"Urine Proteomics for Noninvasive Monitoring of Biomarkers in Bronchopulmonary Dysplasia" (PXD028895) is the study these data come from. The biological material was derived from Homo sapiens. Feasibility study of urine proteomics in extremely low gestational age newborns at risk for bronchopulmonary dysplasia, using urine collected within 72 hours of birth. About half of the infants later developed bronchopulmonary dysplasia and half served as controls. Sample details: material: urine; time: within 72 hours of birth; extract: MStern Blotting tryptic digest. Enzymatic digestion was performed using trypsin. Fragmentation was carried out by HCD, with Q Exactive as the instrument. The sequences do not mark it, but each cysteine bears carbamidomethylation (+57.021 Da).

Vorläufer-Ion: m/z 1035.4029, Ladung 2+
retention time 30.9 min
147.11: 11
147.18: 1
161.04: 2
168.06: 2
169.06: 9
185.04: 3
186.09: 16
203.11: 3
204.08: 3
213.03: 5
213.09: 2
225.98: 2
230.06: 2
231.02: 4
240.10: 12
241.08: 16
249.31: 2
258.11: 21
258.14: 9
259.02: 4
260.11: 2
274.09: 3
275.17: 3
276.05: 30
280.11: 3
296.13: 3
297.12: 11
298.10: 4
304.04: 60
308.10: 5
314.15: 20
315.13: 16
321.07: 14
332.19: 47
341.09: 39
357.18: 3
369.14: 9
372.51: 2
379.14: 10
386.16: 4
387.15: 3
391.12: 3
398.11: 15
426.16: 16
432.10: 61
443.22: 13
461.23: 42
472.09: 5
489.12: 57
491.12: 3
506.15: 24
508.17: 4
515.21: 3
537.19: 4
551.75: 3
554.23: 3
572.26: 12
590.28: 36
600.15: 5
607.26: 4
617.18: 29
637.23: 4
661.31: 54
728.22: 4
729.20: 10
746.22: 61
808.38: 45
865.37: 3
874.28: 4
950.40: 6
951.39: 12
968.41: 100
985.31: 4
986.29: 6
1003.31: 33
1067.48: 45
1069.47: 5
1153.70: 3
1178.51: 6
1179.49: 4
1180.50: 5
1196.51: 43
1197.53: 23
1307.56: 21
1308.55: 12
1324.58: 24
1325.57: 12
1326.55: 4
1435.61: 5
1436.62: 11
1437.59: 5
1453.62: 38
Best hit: CCQ(-17.03)GQEQEVCFAEEGQK
ID confidence: likely
Neutral mass: 2068.791 Da
Explained peaks:
  147.11 y1
  275.17 y2
  332.19 y3
  461.23 y4
  590.28 y5
  661.31 y6
  808.38 y7
  968.41 y8
  1067.48 y9
  1196.51 y10
  1324.58 y11
  1453.62 y12
  321.07 b2
  432.10 b3
  489.12 b4
  617.18 b5
  746.22 b6
  874.28 b7
  1003.31 b8
  258.14 y2-NH3
  443.22 y4-H2O
  950.40 y8-H2O
  951.39 y8-NH3
  1178.51 y10-H2O
  1179.49 y10-NH3
  1435.61 y12-H2O
  472.09 b4-NH3
  600.15 b5-NH3
  729.20 b6-NH3
  985.31 b8-H2O
  986.29 b8-NH3
  169.06 int. Q(-17.03)G
  186.09 int. GQ
  240.10 int. QE-H2O
  258.11 int. QE
  260.11 int. VC
  280.11 int. CF-CO
  297.12 int. Q(-17.03)GQ
  308.10 int. CF
  315.13 int. GQE
  357.18 int. QEV
  369.14 int. EQE-H2O
  379.14 int. CFA
  386.16 int. QEQ
  387.15 int. EQE
  426.16 int. Q(-17.03)GQE
  515.21 int. QEQE
  1180.50 y10-NH3+i